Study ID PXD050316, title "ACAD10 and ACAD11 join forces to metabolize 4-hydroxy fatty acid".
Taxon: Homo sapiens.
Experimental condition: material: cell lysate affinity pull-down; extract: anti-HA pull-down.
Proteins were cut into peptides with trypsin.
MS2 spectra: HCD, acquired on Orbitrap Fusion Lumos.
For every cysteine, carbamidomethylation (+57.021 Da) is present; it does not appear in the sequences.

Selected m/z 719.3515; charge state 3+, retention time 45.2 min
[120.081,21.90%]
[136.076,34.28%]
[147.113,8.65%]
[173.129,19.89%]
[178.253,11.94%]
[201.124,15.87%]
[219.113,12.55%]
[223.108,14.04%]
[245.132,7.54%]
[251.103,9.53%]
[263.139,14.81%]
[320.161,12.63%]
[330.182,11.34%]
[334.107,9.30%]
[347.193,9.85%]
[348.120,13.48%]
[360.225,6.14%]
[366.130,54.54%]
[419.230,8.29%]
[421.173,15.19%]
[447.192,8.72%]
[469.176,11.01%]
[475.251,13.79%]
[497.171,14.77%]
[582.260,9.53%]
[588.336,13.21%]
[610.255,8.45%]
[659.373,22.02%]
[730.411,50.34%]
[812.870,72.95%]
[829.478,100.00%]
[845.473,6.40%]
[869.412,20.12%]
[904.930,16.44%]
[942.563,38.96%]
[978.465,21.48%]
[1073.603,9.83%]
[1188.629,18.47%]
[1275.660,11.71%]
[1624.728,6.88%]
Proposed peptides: {"VTFALPDDAETEDTGVLNVK with a sodium ion in place of a proton (+21.982 Da) (unlocalised)": "possible"}
Neutral mass: 2155.033 Da
Peak assignments: 120.081 imm. F | 147.113 y1 | 173.129 a2 | 201.124 b2 | 320.161 internal TFA | 330.182 b3-18 | 360.225 y3 | 419.230 b4 | 812.870 y15^2 | 845.473 y8 | 869.412 y16^2 | 904.930 y17^2 | 978.465 y18^2 | 1624.728 y15